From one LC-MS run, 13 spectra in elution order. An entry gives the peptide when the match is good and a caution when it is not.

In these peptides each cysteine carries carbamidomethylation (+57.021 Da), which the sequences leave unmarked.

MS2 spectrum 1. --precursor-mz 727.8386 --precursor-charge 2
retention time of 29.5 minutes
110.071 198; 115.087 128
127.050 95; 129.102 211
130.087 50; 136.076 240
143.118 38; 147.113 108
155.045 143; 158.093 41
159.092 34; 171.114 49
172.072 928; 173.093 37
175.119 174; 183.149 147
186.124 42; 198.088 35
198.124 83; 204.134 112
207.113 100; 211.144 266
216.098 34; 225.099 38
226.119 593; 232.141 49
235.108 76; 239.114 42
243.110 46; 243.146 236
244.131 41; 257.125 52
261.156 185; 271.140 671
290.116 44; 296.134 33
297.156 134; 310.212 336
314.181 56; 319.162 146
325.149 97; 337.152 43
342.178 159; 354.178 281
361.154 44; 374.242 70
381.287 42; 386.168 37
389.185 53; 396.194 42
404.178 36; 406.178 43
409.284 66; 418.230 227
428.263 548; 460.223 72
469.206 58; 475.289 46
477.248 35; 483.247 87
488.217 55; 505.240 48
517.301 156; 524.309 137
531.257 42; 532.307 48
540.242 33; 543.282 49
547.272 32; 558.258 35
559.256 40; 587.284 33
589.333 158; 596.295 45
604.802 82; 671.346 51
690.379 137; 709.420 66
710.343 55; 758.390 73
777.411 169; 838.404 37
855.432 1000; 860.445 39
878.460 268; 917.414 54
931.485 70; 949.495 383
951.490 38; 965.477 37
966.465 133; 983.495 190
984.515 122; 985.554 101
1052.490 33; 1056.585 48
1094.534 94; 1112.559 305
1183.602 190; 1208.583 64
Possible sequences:
- MDPQQPSQDPVGR (almost certain, 99%)
Mass error: +0.5 ppm; Intensity explained: 25%; Precursor neutral mass: 1453.663 Da
Annotated peaks:
158.093 → y1-17
175.119 → y1
232.141 → y2
314.181 → y3-17
354.178 → internal PQQ
428.263 → y4
469.206 → internal DPQQ
483.247 → y9-18^2
543.282 → y5
547.272 → y10-18^2
596.295 → y11-17^2
604.802 → y11^2
671.346 → y6
758.390 → y7
838.404 → y8-17
855.432 → y8
965.477 → y9-18
966.465 → y9-17
983.495 → y9
1094.534 → y10-17
1208.583 → y11

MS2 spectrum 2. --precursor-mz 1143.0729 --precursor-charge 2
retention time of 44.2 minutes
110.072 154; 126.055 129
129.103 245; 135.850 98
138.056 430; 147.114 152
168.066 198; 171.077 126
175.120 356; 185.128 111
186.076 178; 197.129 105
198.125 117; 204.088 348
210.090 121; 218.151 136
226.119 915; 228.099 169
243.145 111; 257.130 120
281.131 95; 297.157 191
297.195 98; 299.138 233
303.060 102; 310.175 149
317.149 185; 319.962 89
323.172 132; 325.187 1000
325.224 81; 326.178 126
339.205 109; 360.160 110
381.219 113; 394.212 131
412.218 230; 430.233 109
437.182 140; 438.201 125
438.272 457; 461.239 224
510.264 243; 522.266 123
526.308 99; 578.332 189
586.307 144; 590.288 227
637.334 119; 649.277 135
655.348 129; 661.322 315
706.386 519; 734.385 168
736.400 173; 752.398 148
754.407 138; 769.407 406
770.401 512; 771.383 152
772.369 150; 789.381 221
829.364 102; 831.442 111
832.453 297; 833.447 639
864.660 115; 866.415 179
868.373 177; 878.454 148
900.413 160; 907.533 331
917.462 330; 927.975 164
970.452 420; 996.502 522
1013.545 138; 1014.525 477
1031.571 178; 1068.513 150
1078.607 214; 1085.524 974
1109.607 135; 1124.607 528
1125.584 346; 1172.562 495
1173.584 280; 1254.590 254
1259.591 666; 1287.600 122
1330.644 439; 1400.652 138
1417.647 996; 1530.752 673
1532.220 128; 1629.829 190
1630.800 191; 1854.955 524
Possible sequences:
- LGSTAPQVLSASSPAQQAENEAK at M+1 (almost certain, 99%)
Intensity explained: 43%; Protein match: NSFL1 cofactor p47 (NSFL1C, G1T3Z2); Precursor neutral mass: 2284.131 Da (M+1 peak)
Annotated peaks:
129.103 → y1-18
147.114 → y1
218.151 → y2
297.157 → internal APQ
317.149 → internal GSTA
325.187 → internal PQV
412.218 → b5-18
430.233 → b5
438.272 → internal PQVL
461.239 → y4
590.288 → y5
637.334 → b7-18
655.348 → b7
661.322 → y6
736.400 → b8-18
754.407 → b8
771.383 → y7-18
772.369 → y7-17
789.381 → y7
900.413 → y8-17
927.975 → y18^2
970.452 → y9-18
1068.513 → y10-17
1085.524 → y10
1172.562 → y11
1259.591 → y12
1330.644 → y13
1400.652 → y14-17
1417.647 → y14
1530.752 → y15
1629.829 → y16
1854.955 → y18

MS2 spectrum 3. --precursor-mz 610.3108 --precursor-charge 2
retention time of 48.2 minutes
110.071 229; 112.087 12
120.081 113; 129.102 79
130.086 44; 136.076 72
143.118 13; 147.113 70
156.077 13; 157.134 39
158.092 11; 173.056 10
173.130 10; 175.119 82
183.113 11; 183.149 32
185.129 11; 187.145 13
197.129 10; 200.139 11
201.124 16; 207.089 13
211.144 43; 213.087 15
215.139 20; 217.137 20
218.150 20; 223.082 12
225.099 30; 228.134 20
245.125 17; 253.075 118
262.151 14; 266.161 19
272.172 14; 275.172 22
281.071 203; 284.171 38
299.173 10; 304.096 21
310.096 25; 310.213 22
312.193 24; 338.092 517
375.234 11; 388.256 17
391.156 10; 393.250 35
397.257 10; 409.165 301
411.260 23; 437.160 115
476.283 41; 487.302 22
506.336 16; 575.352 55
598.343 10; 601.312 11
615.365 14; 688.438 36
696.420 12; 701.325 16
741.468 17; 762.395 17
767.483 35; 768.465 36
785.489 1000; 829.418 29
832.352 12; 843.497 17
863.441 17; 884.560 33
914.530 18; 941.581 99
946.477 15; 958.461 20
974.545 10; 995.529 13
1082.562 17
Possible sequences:
- HSTLN(+0.98)FMLGAK (more likely than not, 75%)
- anything else (less likely, 25%)
Precursor neutral mass: 1218.607 Da
Annotated peaks:
110.071 → H immonium
120.081 → F immonium
129.102 → y1-18
130.086 → y1-17
147.113 → y1
200.139 → y2-18
201.124 → y2-17
207.089 → b2-18
218.150 → y2
225.099 → b2
275.172 → y3
388.256 → y4
601.312 → precursor-18^2
701.325 → b6
995.529 → y9
1082.562 → y10

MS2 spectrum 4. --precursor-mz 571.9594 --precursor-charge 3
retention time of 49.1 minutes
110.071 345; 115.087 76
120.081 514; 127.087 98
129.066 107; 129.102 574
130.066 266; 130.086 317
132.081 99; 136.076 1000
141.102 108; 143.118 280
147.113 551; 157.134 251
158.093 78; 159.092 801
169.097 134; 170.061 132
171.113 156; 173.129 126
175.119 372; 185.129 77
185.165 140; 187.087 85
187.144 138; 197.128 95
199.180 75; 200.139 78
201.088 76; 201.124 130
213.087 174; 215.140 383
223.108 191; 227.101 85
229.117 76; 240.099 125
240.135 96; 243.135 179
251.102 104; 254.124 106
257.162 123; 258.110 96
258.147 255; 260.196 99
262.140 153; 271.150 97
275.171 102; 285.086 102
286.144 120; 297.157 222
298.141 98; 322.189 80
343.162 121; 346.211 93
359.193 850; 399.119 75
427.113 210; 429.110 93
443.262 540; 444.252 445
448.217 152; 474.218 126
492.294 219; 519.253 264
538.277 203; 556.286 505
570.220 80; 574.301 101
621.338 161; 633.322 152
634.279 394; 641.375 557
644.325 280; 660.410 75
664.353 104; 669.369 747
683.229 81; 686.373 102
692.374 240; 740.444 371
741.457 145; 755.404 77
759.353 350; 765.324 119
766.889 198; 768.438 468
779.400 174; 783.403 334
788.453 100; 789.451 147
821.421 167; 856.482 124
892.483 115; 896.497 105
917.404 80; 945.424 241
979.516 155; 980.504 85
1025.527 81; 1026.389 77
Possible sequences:
- NRPTSIVWDGLDPDK at M+1 (almost certain, 99%)
Intensity explained: 35%; Protein match: Phosphatidylethanolamine-binding protein 1 (PEBP1, Q8MK67); Precursor neutral mass: 1712.856 Da (M+1 peak)
Annotated peaks:
129.102 → y1-18
130.086 → y1-17
147.113 → y1
159.092 → W immonium
254.124 → b2-17
262.140 → y2
271.150 → b2
359.193 → y3
474.218 → y4
538.277 → b5-18
556.286 → b5
641.375 → a6
644.325 → y6
669.369 → b6
740.444 → a7
759.353 → y7
768.438 → b7
945.424 → y8

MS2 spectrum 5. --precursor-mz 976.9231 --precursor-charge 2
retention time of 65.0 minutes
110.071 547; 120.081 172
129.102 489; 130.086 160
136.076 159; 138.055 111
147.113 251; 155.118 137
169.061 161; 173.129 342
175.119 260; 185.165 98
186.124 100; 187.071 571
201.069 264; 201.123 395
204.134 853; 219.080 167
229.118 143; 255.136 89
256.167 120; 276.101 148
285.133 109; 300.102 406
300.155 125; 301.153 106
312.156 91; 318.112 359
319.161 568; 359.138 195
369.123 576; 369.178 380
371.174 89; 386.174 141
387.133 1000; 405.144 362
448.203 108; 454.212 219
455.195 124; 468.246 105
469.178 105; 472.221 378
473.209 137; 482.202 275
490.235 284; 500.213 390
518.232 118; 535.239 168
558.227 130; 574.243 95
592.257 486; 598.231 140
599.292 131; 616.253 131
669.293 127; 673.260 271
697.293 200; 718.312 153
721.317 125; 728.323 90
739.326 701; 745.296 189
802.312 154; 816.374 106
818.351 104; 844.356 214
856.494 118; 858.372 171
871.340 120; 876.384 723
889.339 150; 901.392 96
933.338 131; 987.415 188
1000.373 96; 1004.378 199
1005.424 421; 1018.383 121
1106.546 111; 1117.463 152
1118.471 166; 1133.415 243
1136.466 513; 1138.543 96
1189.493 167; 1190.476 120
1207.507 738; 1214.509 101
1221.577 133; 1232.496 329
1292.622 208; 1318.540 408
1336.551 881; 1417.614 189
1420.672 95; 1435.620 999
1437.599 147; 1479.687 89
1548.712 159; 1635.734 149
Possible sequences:
- EGMSIVEAMEHFGSEN(+0.98)GK (almost certain, 99%)
Mass error: +1.3 ppm; Intensity explained: 66%; Precursor neutral mass: 1951.832 Da
Annotated peaks:
110.071 → H immonium
120.081 → F immonium
129.102 → y1-18
130.086 → y1-17
147.113 → y1
169.061 → b2-18
173.129 → internal SI-28
186.124 → y2-18
187.071 → b2
201.069 → internal MS-18
201.123 → internal SI
204.134 → y2
219.080 → internal MS
229.118 → internal VE
276.101 → internal GMS
285.133 → internal HF
300.102 → b3-18
300.155 → internal VEA
301.153 → y3-18
318.112 → b3
319.161 → y3
387.133 → b4-18
405.144 → b4
448.203 → y4
490.235 → a5
500.213 → b5-18
518.232 → b5
535.239 → y5
574.243 → y6-18
592.257 → y6
599.292 → b6-18
718.312 → y13^2
721.317 → y7-18
728.323 → b7-18
739.326 → y7
858.372 → y8-18
876.384 → y8
987.415 → y9-18
1005.424 → y9
1136.466 → y10
1189.493 → y11-18
1190.476 → y11-17
1207.507 → y11
1214.509 → b11
1318.540 → y12-18
1336.551 → y12
1417.614 → y13-18
1435.620 → y13
1548.712 → y14
1635.734 → y15

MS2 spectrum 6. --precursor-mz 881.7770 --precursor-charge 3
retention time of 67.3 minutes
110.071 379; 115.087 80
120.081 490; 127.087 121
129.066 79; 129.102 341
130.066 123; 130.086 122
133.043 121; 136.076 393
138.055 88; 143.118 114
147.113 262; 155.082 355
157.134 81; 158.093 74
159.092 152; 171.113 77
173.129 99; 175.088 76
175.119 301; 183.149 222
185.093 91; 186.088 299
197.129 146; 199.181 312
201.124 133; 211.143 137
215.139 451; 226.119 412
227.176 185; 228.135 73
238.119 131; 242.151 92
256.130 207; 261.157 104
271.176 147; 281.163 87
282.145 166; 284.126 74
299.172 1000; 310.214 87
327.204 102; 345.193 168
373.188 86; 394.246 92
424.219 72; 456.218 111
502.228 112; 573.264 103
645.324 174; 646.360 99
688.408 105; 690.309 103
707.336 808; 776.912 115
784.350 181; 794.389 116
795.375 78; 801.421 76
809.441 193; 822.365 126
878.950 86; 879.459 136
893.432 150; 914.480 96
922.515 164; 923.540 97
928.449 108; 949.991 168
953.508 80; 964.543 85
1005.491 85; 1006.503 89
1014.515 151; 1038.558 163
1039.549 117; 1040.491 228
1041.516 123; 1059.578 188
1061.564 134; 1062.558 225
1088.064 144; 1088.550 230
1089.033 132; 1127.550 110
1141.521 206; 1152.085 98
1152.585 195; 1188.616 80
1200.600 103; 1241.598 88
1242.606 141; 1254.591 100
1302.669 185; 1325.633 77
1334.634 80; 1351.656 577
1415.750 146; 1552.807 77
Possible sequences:
- ELPGAFEAAGFHLNEHLYNMIIR at M+1 (almost certain, 99%)
Intensity explained: 32%; Protein match: Calpain small subunit 1 (CAPNS1, P06813); Precursor neutral mass: 2642.309 Da (M+1 peak)
Annotated peaks:
110.071 → H immonium
120.081 → F immonium
136.076 → Y immonium
158.093 → y1-17
175.119 → y1
215.139 → a2
226.119 → internal PGA
271.176 → y2-17
373.188 → internal PGAF
502.228 → internal PGAFE
573.264 → internal PGAFEA
646.360 → y5
776.912 → y12^2
809.441 → y6
878.950 → y14^2
879.459 → y14^2 13C
914.480 → y15^2
922.515 → y7
949.991 → y16^2
1005.491 → y17-18^2
1014.515 → y17^2
1059.578 → y8
1088.064 → y18^2
1152.085 → y20^2
1152.585 → y20^2 13C
1188.616 → y9
1200.600 → y21^2
1302.669 → y10
1415.750 → y11
1552.807 → y12

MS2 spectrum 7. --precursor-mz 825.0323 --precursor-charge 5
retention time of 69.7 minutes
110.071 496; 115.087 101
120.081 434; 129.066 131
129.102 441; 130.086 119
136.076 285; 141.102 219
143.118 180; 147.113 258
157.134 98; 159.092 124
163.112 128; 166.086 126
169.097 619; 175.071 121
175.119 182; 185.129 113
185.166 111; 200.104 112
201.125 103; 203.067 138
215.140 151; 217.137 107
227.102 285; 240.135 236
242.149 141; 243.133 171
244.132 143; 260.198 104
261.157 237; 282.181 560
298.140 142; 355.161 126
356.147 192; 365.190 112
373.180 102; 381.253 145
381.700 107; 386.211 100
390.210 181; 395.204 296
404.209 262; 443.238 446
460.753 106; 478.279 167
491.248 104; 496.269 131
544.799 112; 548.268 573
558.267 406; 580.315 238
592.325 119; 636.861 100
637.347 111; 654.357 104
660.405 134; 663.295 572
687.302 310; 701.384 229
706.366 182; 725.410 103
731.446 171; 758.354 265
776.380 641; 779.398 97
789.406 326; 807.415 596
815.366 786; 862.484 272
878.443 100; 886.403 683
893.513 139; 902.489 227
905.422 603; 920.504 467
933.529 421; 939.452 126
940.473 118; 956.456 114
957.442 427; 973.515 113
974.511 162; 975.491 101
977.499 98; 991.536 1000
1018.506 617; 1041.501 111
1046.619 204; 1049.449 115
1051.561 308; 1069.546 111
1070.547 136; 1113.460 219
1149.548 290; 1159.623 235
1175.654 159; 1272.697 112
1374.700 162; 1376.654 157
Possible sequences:
- AVGHINNTIAPALVSSGLSVVEQEKLDNLMLELDGTENK at M+2 (highly likely, 95%)
Intensity explained: 55%; Protein match: phosphopyruvate hydratase (ENO2, G1SK04); Precursor neutral mass: 4120.125 Da (M+2 peak)
Annotated peaks:
110.071 → H immonium
129.102 → y1-18
130.086 → y1-17
141.102 → internal AP-28
143.118 → a2
147.113 → y1
157.134 → internal IA-28
169.097 → internal AP
175.071 → internal SS
185.129 → internal IA
201.125 → internal LS
215.140 → internal TI
240.135 → internal APA
243.133 → internal LE
244.132 → y2-17
261.157 → y2
282.181 → internal IAP
365.190 → b4
381.253 → internal PALV
395.204 → b8-18^2
404.209 → b8^2
460.753 → b9^2
478.279 → b5
491.248 → y4
496.269 → b10^2
544.799 → b11^2
548.268 → y5
580.315 → b12^2
592.325 → b6
636.861 → b13^2
663.295 → y6
706.366 → b7
776.380 → y7
789.406 → b8-18
807.415 → b8
902.489 → b9-18
905.422 → y8
920.504 → b9
973.515 → b10-18
974.511 → b10-17
991.536 → b10
1018.506 → y9
1149.548 → y10
1159.623 → b12
1272.697 → b13
1374.700 → y25^2

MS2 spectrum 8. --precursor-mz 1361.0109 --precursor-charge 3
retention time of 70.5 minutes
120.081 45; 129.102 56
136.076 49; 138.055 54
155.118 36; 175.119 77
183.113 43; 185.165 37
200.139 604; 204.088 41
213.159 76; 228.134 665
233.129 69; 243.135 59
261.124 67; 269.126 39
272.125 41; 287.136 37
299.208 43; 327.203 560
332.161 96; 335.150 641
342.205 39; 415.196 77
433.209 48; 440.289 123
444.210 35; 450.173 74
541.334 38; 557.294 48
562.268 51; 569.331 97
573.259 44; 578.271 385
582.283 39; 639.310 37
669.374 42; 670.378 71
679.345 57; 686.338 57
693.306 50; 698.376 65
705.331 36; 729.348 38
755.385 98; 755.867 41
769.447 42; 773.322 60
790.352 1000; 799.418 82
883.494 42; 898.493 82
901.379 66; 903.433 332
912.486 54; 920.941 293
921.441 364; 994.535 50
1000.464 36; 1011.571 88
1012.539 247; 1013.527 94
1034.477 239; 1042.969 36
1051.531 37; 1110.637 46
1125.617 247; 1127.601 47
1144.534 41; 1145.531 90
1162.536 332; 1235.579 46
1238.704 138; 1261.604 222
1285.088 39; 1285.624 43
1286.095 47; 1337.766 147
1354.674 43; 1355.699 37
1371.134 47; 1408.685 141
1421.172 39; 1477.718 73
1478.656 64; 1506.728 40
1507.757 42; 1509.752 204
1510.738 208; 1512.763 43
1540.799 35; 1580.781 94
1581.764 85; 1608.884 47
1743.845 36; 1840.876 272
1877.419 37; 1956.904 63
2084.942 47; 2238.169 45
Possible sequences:
- NIVLEEGKEILVGDVGQTVEDPYATFVQMLPDKDCR at M+3 (almost certain, 99%)
Intensity explained: 79%; Protein match: ADF-H domain-containing protein (A0A5F9C8D3); Precursor neutral mass: 4080.011 Da (M+3 peak)
Annotated peaks:
120.081 → F immonium
136.076 → Y immonium
175.119 → y1
185.165 → internal IV-28
200.139 → a2
213.159 → internal IV
228.134 → b2
233.129 → internal PY-28
243.135 → internal LE
261.124 → internal PY
269.126 → internal GQT-18
272.125 → internal VGD
287.136 → internal GQT
299.208 → a3
327.203 → b3
332.161 → internal PYA
335.150 → y2
342.205 → internal VLE
433.209 → internal PYAT
440.289 → b4
444.210 → internal EEGK
450.173 → y3
541.334 → a5
569.331 → b5
573.259 → y9-17^2
578.271 → y4
670.378 → a6
679.345 → internal PYATFV
693.306 → y5
698.376 → b6
755.385 → b7
773.322 → y6-17
790.352 → y6
883.494 → b8
903.433 → y7
920.941 → y15^2
921.441 → y15^2 13C
994.535 → b9-18
1012.539 → b9
1034.477 → y8
1042.969 → y17^2
1125.617 → b10
1144.534 → y9-18
1145.531 → y9-18 13C
1162.536 → y9
1235.579 → y21^2
1238.704 → b11
1261.604 → y10
1285.088 → y22^2
1337.766 → b12
1371.134 → y24^2
1408.685 → y11
1580.781 → y13
1608.884 → b15
1743.845 → y14
1840.876 → y15
2084.942 → y17
2238.169 → b21

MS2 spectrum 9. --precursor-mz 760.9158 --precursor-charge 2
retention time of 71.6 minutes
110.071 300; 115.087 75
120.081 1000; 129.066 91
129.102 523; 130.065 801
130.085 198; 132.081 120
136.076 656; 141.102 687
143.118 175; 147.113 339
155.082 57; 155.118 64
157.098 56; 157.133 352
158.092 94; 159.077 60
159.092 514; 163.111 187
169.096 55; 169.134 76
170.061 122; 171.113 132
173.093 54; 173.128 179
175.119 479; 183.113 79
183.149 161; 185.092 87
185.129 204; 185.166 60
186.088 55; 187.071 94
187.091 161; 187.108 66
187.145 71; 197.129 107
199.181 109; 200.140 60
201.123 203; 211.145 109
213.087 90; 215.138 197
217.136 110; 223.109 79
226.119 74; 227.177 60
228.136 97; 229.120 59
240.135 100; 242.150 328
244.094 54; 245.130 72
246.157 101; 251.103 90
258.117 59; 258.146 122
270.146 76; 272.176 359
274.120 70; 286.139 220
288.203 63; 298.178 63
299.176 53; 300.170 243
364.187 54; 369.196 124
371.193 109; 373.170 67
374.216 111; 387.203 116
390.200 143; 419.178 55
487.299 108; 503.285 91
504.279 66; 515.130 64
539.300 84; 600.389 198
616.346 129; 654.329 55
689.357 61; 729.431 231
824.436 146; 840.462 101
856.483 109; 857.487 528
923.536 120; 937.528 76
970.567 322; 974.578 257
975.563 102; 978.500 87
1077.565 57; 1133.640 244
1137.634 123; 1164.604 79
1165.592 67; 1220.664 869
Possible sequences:
- LWSYLQELLQAR at M+1 (almost certain, 99%)
Intensity explained: 33%; Protein match: Spectrin beta chain (SPTB, G1SD01); Precursor neutral mass: 1519.817 Da (M+1 peak)
Annotated peaks:
136.076 → Y immonium
158.092 → y1-17
159.092 → W immonium
175.119 → y1
246.157 → y2
272.176 → a2
300.170 → b2
364.187 → internal SYL
369.196 → b3-18
371.193 → internal LQE
374.216 → y3
387.203 → b3
487.299 → y4
600.389 → y5
729.431 → y6
840.462 → y7-17
857.487 → y7
970.567 → y8
1133.640 → y9
1220.664 → y10

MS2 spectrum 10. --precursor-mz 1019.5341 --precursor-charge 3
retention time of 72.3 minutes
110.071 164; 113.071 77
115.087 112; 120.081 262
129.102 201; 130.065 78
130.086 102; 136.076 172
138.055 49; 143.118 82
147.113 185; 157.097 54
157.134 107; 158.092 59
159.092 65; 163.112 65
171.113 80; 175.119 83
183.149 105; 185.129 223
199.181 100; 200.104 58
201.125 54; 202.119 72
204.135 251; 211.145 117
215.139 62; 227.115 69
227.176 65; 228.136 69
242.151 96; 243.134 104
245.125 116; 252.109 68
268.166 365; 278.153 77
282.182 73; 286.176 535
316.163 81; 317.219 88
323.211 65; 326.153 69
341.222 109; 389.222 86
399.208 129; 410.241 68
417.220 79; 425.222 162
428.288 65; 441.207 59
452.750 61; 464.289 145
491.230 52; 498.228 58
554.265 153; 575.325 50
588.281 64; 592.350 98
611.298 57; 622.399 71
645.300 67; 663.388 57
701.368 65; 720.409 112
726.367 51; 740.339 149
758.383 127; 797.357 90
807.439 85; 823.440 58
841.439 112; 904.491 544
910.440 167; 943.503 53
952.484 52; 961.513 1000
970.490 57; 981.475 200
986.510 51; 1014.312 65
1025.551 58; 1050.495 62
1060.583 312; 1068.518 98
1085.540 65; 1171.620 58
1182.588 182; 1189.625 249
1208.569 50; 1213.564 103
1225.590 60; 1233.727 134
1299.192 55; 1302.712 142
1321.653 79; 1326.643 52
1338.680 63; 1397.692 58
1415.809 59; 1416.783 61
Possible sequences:
- LATMPPMVEGEGLASRLIEVGPSGAQFLGK at M+1 (almost certain, 99%)
Intensity explained: 62%; Protein match: Ankyrin 2 (ANK2, A0A5F9CUB5); Precursor neutral mass: 3055.580 Da (M+1 peak)
Annotated peaks:
120.081 → F immonium
129.102 → y1-18
130.086 → y1-17
143.118 → internal GL-28
147.113 → y1
157.097 → internal VG
157.134 → a2
171.113 → internal GL
185.129 → b2
199.181 → internal LI-28
200.104 → internal AQ
204.135 → y2
215.139 → internal IE-28
227.176 → internal LI
242.151 → internal GLA
243.134 → internal IE
268.166 → b3-18
286.176 → b3
317.219 → y3
326.153 → internal MPP
389.222 → a4
399.208 → b4-18
417.220 → b4
425.222 → internal PPMV
441.207 → internal PSGAQ
452.750 → y9^2
464.289 → y4
554.265 → internal PPMVE
575.325 → y5-17
588.281 → internal PSGAQF
592.350 → y5
663.388 → y6
720.409 → y7
807.439 → y8
841.439 → b8
904.491 → y9
943.503 → y10-18
961.513 → y10
970.490 → b9
1060.583 → y11
1171.620 → y12-18
1189.625 → y12
1213.564 → b12
1302.712 → y13
1326.643 → b13
1397.692 → b14
1415.809 → y14

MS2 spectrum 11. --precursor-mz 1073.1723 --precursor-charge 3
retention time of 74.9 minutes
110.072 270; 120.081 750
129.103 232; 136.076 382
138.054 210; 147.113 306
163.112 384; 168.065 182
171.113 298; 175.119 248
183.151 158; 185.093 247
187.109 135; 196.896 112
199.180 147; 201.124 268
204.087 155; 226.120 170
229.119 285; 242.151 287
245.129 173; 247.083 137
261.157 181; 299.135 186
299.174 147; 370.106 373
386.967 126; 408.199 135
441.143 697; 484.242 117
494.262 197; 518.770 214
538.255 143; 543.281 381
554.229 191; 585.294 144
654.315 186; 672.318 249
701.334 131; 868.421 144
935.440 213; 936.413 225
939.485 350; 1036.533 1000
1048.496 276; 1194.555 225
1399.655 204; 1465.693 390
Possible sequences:
- NPVN(+0.98)YFAEIEQLAFDPSNMPPGIEPSPDK (about even, 40%)
- N(+0.98)PVNYFAEIEQLAFDPSNMPPGIEPSPDK (less likely, 20%)
- NPVNYFAEIEQLAFDPSNMPPGIEPSPDK at M+1 (less likely, 15%)
- NPVNYFAEIEQ(+0.98)LAFDPSNMPPGIEPSPDK (less likely, 10%)
A deamidated peptide is hard to tell from a heavier isotope of the unmodified one.
Protein match: Catalase (CAT, A0A5F9C2R4); Precursor neutral mass: 3216.495 Da
Annotated peaks, assuming the first:
120.081 → F immonium
129.103 → y1-18
136.076 → Y immonium
147.113 → y1
299.135 → internal PSN
494.262 → internal PPGIE
518.770 → y10^2
543.281 → y5
654.315 → y6-18
672.318 → y6
936.413 → b8
939.485 → y9
1036.533 → y10
1465.693 → y14

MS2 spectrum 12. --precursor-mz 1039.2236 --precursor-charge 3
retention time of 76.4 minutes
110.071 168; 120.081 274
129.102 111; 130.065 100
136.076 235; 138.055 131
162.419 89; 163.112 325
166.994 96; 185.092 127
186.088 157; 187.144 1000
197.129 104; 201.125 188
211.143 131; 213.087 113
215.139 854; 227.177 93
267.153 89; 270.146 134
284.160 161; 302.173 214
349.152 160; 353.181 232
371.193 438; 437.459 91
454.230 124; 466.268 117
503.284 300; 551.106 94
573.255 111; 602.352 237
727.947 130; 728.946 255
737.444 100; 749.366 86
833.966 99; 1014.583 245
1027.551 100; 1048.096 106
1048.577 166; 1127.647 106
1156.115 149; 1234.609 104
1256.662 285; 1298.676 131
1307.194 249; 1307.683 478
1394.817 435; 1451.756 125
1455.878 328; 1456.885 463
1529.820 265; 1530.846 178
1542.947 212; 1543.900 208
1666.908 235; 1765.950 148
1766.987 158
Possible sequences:
- TLSSITTTTDAASVVHSTDLVVEAIVENLK at M+1 (highly likely, 90%)
Intensity explained: 42%; Protein match: 3-hydroxyacyl-CoA dehydrogenase (HADH, A0A5F9D038); Precursor neutral mass: 3114.649 Da (M+1 peak)
Annotated peaks:
110.071 → H immonium
129.102 → y1-18
187.144 → a2
197.129 → b2-18
201.125 → internal LS
215.139 → b2
284.160 → b3-18
302.173 → b3
371.193 → b4-18
503.284 → y4
602.352 → y5
833.966 → y15^2
1014.583 → y9
1256.662 → y24^2
1298.676 → y25-17^2
1307.194 → y25^2
1666.908 → y15
1765.950 → y16

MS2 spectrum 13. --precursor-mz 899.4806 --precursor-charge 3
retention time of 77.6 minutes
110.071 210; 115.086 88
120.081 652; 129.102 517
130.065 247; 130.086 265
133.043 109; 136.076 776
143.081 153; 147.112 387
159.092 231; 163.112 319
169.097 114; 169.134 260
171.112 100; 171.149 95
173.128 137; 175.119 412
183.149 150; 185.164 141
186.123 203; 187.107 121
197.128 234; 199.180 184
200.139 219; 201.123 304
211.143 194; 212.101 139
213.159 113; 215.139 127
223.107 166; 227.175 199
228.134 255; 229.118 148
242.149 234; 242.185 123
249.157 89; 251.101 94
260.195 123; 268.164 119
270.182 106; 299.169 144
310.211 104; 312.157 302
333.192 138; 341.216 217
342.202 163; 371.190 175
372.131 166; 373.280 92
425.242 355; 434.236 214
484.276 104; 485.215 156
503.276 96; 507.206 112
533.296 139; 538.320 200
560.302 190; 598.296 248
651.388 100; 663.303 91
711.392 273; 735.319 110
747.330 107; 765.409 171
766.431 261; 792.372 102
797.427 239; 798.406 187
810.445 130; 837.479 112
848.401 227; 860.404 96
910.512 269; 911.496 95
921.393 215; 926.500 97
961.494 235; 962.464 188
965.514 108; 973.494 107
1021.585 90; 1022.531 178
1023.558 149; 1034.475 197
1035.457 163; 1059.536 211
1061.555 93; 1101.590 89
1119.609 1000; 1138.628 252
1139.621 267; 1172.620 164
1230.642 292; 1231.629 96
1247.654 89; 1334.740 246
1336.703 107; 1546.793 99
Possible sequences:
- YSPNCIIIVVSNPVDILTYVTWK at M+2 (highly likely, 95%)
Intensity explained: 23%; Protein match: L-lactate dehydrogenase B chain (LDHB, P13490); Precursor neutral mass: 2695.420 Da (M+2 peak)
Annotated peaks:
129.102 → y1-18
130.086 → y1-17
133.043 → C(cam) immonium
136.076 → Y immonium
147.112 → y1
159.092 → W immonium
223.107 → a2
251.101 → b2
333.192 → y2
434.236 → y3
735.319 → b6
797.427 → y6
848.401 → b7
910.512 → y7
961.494 → b8
1138.628 → y9
1334.740 → y11

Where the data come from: The analysed material came from Oryctolagus cuniculus. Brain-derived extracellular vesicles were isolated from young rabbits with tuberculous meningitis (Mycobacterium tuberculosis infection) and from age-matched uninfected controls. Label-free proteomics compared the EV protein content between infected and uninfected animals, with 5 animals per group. Sample details: material: brain-derived extracellular vesicles. Cleavage enzyme: trypsin. Instrument = Orbitrap Exploris 240.